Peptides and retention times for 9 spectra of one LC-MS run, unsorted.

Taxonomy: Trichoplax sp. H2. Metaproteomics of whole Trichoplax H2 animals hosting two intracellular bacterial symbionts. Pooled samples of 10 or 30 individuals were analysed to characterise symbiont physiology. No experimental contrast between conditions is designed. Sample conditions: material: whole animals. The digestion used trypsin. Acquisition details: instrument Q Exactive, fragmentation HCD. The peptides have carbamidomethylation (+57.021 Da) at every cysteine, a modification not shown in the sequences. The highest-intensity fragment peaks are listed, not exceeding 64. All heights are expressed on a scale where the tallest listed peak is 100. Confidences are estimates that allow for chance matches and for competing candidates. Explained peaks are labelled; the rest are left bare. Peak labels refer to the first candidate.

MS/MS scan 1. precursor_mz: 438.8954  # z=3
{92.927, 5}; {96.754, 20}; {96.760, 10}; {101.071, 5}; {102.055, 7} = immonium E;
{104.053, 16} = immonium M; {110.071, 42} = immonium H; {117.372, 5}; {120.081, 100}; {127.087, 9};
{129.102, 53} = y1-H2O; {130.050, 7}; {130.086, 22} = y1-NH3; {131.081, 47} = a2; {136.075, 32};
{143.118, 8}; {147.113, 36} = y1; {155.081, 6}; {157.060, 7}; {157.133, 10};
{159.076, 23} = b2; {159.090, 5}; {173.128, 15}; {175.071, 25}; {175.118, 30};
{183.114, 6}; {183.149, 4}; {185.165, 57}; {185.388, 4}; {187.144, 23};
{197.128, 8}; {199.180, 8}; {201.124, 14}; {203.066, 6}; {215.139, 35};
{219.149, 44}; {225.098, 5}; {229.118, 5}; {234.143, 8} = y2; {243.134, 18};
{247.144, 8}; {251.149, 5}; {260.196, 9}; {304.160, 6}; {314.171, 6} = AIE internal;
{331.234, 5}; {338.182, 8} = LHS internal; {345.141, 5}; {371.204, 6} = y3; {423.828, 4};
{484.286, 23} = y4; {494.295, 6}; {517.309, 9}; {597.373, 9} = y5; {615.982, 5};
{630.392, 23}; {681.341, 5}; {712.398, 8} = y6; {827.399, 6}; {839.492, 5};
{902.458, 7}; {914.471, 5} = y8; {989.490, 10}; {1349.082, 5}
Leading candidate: SAIEAMDILHSK (99%)
RT: 164.6 min

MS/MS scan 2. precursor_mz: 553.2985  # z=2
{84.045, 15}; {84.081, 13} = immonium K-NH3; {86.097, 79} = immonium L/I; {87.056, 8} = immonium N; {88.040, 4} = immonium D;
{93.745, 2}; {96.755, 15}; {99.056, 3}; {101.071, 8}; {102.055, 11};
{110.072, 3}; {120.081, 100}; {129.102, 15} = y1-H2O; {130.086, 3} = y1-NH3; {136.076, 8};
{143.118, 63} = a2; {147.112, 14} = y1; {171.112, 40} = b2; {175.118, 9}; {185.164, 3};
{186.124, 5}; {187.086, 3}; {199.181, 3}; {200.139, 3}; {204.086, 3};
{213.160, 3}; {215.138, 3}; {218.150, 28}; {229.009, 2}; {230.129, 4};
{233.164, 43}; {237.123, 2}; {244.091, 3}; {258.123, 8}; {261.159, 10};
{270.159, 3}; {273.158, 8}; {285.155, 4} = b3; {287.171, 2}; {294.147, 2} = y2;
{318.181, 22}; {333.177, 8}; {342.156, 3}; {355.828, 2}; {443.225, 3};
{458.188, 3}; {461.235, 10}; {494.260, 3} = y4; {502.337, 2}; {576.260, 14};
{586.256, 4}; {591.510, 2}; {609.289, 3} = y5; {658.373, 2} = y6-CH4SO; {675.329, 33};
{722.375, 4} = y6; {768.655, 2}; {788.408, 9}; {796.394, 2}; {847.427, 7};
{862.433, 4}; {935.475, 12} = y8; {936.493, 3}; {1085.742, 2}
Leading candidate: IGNVLDVTM(ox)K (99%)
RT: 142.5 min

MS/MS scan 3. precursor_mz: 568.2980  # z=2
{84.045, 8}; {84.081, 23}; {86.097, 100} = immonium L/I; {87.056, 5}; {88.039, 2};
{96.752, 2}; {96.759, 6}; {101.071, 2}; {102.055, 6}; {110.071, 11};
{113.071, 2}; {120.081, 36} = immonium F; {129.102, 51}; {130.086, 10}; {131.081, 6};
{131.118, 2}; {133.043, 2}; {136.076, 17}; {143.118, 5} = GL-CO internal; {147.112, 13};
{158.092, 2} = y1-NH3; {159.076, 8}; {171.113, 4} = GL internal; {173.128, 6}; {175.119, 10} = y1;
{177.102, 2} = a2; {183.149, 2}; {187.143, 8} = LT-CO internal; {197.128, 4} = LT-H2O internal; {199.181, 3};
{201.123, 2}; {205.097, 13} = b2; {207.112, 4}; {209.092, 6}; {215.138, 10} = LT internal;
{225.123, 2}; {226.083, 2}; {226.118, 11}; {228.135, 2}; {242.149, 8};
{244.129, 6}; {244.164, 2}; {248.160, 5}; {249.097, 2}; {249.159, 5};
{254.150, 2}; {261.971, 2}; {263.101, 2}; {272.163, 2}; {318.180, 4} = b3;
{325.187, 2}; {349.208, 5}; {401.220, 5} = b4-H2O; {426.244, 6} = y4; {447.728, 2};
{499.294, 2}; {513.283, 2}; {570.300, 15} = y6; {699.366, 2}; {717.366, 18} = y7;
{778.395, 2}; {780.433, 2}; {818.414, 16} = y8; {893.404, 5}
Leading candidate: FGLTFGSPGPR (99%)
RT: 190.2 min

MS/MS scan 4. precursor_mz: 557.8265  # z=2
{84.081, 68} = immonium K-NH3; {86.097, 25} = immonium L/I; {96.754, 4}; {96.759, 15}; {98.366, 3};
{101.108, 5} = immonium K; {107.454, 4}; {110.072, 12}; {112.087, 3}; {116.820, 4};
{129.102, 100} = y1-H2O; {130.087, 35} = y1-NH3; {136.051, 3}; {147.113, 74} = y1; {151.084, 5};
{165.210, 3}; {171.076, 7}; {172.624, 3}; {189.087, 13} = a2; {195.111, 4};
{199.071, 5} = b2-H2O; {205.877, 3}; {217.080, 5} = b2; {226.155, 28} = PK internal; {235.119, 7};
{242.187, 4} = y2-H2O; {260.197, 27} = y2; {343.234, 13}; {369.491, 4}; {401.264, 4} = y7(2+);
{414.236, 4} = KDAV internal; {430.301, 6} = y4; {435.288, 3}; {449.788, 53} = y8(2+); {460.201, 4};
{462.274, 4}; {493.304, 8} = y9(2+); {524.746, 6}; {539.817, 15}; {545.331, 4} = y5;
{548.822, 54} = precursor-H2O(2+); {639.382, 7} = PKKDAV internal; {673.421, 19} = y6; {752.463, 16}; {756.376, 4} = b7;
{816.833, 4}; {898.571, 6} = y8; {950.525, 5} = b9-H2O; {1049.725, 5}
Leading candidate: ESPKKDAVIK (99%)
RT: 36.1 min

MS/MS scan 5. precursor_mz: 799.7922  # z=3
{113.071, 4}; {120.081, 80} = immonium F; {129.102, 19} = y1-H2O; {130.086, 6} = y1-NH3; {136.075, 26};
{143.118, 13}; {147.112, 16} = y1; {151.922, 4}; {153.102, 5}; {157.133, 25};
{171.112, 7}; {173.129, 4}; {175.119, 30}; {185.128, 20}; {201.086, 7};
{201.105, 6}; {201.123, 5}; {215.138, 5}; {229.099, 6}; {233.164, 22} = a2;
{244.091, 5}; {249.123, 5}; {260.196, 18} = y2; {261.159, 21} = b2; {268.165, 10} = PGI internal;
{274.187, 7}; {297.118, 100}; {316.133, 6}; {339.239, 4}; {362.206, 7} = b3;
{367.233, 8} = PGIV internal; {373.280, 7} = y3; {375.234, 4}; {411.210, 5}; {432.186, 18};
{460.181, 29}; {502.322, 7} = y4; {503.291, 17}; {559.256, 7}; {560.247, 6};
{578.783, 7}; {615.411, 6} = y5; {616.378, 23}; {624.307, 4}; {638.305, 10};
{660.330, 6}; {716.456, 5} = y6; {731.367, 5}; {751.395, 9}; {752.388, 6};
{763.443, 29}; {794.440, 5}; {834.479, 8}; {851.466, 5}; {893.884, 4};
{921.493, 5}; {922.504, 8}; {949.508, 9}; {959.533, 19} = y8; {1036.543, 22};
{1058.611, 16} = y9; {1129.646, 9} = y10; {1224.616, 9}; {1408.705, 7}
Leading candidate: IFTPGIVGLAEGLAVNETLEILK (99%)
RT: 428.0 min

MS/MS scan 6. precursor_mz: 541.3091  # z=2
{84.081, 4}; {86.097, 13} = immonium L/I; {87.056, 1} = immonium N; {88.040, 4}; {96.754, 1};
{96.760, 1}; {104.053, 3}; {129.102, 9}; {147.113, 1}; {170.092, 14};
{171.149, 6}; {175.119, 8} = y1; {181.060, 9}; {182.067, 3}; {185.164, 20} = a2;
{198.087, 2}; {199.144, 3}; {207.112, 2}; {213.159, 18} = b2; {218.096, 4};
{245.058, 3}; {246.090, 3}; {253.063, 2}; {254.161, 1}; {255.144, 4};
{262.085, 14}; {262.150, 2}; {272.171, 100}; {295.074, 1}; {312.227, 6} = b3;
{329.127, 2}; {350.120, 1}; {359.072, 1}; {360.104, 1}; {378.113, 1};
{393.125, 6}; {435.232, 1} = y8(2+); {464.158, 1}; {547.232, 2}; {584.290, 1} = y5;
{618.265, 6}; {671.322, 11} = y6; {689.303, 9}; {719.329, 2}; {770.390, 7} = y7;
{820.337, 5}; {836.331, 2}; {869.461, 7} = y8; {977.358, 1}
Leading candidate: IVVVSSNAHR (99%)
Likely co-fragmented peptide: NM(ox)MAACDPR (2+), giving b2 262.09, y2 272.17, b3 393.13, y4 547.23, y5 618.27, y6 689.30
RT: 49.9 min

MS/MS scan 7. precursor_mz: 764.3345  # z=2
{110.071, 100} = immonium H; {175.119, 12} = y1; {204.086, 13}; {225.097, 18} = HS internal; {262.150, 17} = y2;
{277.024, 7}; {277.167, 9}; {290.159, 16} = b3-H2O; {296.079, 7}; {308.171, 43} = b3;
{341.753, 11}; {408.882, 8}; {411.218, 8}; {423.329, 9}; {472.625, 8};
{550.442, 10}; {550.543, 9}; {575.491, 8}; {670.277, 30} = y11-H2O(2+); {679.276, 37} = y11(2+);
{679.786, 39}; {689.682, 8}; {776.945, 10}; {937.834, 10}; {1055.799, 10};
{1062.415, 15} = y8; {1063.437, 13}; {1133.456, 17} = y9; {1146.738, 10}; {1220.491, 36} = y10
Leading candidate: AVHSASYCNFESR (99%)
RT: 60.0 min

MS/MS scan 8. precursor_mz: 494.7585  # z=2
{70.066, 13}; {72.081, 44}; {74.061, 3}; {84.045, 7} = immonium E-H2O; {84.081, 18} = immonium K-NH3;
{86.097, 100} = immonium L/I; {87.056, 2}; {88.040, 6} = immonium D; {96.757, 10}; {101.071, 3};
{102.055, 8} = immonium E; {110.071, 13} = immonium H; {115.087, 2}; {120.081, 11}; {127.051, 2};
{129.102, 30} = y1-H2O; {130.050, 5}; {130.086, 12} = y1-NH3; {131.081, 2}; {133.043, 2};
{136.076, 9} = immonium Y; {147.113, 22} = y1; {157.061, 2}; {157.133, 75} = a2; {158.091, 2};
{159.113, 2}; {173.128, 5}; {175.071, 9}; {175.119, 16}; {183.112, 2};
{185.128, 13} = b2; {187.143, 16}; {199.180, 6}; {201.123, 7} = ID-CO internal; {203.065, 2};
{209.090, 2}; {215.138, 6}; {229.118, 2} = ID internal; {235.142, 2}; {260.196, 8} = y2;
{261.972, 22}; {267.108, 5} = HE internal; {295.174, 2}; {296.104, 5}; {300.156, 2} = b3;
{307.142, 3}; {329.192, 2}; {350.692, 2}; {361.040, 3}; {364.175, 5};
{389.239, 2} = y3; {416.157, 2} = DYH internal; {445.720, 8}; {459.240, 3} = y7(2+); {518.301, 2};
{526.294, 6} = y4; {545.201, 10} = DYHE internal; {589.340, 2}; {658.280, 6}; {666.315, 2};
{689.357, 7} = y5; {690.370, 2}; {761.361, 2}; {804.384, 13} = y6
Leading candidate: AIDYHELK (99%)
RT: 68.5 min

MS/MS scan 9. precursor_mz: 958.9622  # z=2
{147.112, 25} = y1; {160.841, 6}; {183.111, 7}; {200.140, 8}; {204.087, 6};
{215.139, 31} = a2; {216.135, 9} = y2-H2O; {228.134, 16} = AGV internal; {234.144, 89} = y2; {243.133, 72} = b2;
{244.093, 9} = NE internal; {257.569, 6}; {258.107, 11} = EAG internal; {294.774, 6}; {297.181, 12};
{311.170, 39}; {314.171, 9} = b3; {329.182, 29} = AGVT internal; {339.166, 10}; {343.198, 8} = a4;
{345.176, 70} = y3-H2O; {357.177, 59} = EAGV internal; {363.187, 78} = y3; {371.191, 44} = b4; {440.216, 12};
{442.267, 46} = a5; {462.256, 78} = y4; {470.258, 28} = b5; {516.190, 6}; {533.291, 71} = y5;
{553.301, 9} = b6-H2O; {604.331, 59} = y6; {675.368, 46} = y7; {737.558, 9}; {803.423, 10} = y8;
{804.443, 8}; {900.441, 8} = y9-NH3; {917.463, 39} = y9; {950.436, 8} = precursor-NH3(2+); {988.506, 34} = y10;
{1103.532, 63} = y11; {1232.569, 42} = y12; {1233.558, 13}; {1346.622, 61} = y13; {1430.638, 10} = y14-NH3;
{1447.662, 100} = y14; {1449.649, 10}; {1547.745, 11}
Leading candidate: IEAGVTNEDANQAAAVESK (99%)
RT: 111.1 min